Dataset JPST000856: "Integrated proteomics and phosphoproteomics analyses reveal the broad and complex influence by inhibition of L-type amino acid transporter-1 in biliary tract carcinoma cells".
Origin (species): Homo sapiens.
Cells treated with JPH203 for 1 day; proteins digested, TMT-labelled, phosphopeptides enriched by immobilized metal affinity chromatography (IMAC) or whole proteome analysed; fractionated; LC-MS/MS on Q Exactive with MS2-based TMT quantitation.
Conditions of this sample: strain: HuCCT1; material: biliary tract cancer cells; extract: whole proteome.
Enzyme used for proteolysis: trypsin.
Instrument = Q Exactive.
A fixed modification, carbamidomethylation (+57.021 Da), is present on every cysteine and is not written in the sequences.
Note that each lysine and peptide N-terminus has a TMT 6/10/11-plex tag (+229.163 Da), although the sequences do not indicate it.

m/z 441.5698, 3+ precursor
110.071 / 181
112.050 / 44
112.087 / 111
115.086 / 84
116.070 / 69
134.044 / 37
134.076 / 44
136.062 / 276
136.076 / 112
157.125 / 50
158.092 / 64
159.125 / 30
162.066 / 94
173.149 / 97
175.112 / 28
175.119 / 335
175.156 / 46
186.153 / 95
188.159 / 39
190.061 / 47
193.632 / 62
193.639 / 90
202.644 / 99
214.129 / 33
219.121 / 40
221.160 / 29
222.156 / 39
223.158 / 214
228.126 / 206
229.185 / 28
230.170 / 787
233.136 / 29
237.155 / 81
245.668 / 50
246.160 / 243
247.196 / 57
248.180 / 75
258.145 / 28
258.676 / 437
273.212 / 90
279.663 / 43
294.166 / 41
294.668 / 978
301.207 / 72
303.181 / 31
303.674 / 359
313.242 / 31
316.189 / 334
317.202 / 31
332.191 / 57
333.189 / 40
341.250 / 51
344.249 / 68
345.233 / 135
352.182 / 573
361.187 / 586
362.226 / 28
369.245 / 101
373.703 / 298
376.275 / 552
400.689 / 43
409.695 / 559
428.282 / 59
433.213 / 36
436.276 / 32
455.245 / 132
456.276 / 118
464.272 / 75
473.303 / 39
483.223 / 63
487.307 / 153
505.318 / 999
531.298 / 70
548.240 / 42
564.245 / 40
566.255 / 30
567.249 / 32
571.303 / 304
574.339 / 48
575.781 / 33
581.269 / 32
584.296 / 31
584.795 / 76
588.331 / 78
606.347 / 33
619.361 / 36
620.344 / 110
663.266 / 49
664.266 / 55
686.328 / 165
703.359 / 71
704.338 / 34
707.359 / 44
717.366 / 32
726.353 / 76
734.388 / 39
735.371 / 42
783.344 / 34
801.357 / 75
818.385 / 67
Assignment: RSDDN(deam)EK
Probability: 99%
Competing matches: none
Monoisotopic mass: 1321.6880 Da; Precursor error: -0.3 ppm; Explained intensity: 46%; Bond coverage: 6 of 6; Stretches of unproven order: none
Peak assignments:
y2	505.318
b3²⁺	294.668
whole tag	230.170
b4²⁺	352.182
b5²⁺	409.695
y1	376.275
b3-NH3	571.303
b4-NH3	686.328
y2-H2O	487.307
b2-NH3	456.276
imm. R-NH3	112.087
y3	620.344
b1²⁺	193.639
b2²⁺	237.155
b3	588.331
b5-NH3	801.357
b4	703.359
b5	818.385
b5-H2O²⁺	400.689
y4	735.371
b2	473.303
y4-H2O	717.366